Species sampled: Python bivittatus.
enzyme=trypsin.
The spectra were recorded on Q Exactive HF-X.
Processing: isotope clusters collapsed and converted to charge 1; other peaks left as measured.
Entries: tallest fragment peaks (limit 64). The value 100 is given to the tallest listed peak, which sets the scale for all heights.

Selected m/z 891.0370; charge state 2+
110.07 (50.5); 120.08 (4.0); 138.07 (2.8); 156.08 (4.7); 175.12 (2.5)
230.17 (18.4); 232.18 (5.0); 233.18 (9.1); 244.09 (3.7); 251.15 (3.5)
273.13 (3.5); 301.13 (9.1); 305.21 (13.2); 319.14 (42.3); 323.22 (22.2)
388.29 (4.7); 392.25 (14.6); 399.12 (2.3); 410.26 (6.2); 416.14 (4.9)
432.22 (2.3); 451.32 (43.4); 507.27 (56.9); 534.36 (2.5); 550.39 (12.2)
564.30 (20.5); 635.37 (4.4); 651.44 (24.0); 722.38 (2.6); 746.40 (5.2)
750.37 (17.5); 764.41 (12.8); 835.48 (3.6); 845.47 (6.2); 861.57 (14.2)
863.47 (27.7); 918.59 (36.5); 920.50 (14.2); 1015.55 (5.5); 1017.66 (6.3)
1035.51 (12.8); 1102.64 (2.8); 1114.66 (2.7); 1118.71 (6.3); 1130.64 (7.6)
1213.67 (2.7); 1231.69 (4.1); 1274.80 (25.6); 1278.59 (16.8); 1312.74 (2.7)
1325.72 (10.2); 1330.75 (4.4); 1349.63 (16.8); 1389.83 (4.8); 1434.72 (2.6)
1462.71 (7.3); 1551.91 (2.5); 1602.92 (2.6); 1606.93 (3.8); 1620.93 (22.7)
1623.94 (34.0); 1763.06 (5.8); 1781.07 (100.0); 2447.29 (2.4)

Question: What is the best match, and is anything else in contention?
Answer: (tmtpro)-SDGVTVGPITVK(tmtpro)
Estimated confidence: 99%

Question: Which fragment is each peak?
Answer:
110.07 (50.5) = ?; 120.08 (4.0) = ?; 138.07 (2.8) = ?; 156.08 (4.7) = ?; 175.12 (2.5) = ?
230.17 (18.4) = ?; 232.18 (5.0) = ?; 233.18 (9.1) = ?; 244.09 (3.7) = ?; 251.15 (3.5) = ?
273.13 (3.5) = ?; 301.13 (9.1) = ?; 305.21 (13.2) = intact tag; 319.14 (42.3) = ?; 323.22 (22.2) = ?
388.29 (4.7) = ?; 392.25 (14.6) = b(1); 399.12 (2.3) = ?; 410.26 (6.2) = ?; 416.14 (4.9) = ?
432.22 (2.3) = ?; 451.32 (43.4) = y(1); 507.27 (56.9) = b(2); 534.36 (2.5) = ?; 550.39 (12.2) = y(2)
564.30 (20.5) = b(3); 635.37 (4.4) = ?; 651.44 (24.0) = y(3); 722.38 (2.6) = ?; 746.40 (5.2) = b(5)-H2O
750.37 (17.5) = ?; 764.41 (12.8) = b(5); 835.48 (3.6) = ?; 845.47 (6.2) = b(6)-H2O; 861.57 (14.2) = y(5)
863.47 (27.7) = ?; 918.59 (36.5) = y(6); 920.50 (14.2) = b(7); 1015.55 (5.5) = ?; 1017.66 (6.3) = y(7)
1035.51 (12.8) = ?; 1102.64 (2.8) = a(9); 1114.66 (2.7) = ?; 1118.71 (6.3) = y(8); 1130.64 (7.6) = b(9)
1213.67 (2.7) = b(10)-H2O; 1231.69 (4.1) = b(10); 1274.80 (25.6) = y(10); 1278.59 (16.8) = ?; 1312.74 (2.7) = b(11)-H2O
1325.72 (10.2) = ?; 1330.75 (4.4) = b(11); 1349.63 (16.8) = ?; 1389.83 (4.8) = y(11); 1434.72 (2.6) = ?
1462.71 (7.3) = ?; 1551.91 (2.5) = ?; 1602.92 (2.6) = ?; 1606.93 (3.8) = ?; 1620.93 (22.7) = ?
1623.94 (34.0) = ?; 1763.06 (5.8) = ?; 1781.07 (100.0) = precursor; 2447.29 (2.4) = ?